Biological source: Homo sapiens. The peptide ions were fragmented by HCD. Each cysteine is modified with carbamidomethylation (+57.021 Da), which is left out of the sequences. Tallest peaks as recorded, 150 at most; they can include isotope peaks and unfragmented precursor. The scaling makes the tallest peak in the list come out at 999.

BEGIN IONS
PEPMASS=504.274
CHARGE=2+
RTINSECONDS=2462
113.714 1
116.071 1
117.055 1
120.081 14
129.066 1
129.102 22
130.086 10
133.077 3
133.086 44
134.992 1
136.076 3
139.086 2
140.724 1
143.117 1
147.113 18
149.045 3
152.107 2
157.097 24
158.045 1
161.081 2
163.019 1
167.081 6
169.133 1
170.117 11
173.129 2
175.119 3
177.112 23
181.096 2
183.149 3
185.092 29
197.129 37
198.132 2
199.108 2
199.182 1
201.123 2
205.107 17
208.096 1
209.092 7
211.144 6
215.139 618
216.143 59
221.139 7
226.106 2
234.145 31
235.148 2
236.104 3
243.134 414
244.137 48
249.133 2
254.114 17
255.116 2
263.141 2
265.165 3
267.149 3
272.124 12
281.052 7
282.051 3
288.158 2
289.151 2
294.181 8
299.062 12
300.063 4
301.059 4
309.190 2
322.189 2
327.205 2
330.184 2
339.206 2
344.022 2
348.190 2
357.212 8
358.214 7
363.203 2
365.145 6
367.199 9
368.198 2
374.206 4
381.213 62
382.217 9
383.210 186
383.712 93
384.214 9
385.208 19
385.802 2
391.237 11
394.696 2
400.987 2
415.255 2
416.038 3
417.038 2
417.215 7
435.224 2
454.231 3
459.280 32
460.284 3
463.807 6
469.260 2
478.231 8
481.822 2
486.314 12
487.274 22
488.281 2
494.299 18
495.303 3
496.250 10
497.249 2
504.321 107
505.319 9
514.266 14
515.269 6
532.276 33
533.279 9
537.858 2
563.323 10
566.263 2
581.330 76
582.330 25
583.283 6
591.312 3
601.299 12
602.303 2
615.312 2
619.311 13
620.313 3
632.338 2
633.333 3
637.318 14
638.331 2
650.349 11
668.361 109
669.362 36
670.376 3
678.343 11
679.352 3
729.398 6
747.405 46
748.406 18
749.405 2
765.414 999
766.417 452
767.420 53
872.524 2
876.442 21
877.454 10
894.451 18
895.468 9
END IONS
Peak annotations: 147.113 is y1 | 234.145 is y2 | 381.213 is y3 | 494.299 is y4 | 581.330 is y5 | 668.361 is y6 | 765.414 is y7 | 383.210 is y7^2+ | 894.451 is y8 | 243.134 is b2 | 129.102 is y1-18 | 130.086 is y1-17 | 363.203 is y3-18 | 563.323 is y5-18 | 650.349 is y6-18 | 747.405 is y7-18 | 374.206 is y7-18^2+ | 876.442 is y8-18 | 215.139 is a2 | 157.097 is int. PS-28 | 167.081 is int. PS-18 | 173.129 is int. SL-28 | 185.092 is int. PS | 201.123 is int. SL | 254.114 is int. PSS-18 | 272.124 is int. PSS | 288.158 is int. SSL | 330.184 is int. SLF-18 | 348.190 is int. SLF | 385.208 is int. PSSL | 435.224 is int. SSLF | 532.276 is int. PSSLF | 619.311 is int. PSSLFS | 120.081 is F immonium | 216.143 is a2 isotope | 235.148 is y2 isotope | 244.137 is b2 isotope | 255.116 is int. PSS-18 isotope | 382.217 is y3 isotope | 383.712 is y7^2+ isotope | 384.214 is y7^2+ 2nd isotope | 495.303 is y4 isotope | 533.279 is int. PSSLF isotope | 582.330 is y5 isotope | 620.313 is int. PSSLFS isotope | 669.362 is y6 isotope | 748.406 is y7-18 isotope | 749.405 is y7-18 2nd isotope | 766.417 is y7 isotope | 767.420 is y7 2nd isotope
Assignment: IEPSSLFSK
Probability: 0.99
Modified residues: none
Chemical formula: C46H74N10O15
Monoisotopic mass: 1006.5335 Da
Matched intensity: 85%
Source protein: Tribbles homolog 2 (TRIB2, Q92519)
Position in protein: 257-265
Taxon: Homo sapiens
Residues whose order the peaks leave open: none